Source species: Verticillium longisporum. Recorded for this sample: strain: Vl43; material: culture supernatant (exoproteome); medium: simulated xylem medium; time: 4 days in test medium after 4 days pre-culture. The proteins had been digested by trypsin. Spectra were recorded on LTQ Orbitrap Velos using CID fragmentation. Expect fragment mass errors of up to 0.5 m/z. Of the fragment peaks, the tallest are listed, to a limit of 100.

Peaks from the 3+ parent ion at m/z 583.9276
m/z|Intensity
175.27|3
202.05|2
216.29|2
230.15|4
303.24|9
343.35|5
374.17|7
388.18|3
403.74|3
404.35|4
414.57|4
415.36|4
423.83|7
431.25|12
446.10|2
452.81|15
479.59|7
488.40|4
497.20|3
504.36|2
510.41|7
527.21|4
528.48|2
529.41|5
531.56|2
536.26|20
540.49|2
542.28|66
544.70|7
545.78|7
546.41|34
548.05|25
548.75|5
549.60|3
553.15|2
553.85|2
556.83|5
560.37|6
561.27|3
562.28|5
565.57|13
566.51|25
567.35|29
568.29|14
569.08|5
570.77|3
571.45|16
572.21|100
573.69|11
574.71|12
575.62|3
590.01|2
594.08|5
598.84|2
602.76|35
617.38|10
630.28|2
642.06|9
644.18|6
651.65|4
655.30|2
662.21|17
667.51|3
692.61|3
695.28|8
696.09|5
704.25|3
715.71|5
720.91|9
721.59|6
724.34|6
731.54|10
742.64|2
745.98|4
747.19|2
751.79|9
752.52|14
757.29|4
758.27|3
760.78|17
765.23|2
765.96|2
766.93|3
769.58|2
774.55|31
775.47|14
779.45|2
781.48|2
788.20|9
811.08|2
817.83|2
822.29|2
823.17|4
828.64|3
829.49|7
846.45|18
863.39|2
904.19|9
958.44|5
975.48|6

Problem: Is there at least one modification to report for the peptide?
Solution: Yes. What should be reported: oxidation on M6.

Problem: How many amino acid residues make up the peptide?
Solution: 15 residues in total.

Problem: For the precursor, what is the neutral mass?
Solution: By the relation M = (m/z − 1.00728) × 3, M is 1748.761 Da.

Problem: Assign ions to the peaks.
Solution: 175.27 (y1), 303.24 (y2), 431.25 (y3), 546.41 (y4), 617.38 (y5), 731.54 (y6), 846.45 (y7), 975.48 (y8), 760.78 (y13++), 230.15 (b2), 343.35 (b3), 662.21 (b6), 452.81 (b8++), 567.35 (b10++), 602.76 (b11++)

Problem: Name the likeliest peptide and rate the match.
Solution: TQIDGM[Oxidation]IEDNADQQR
Match confidence: 99%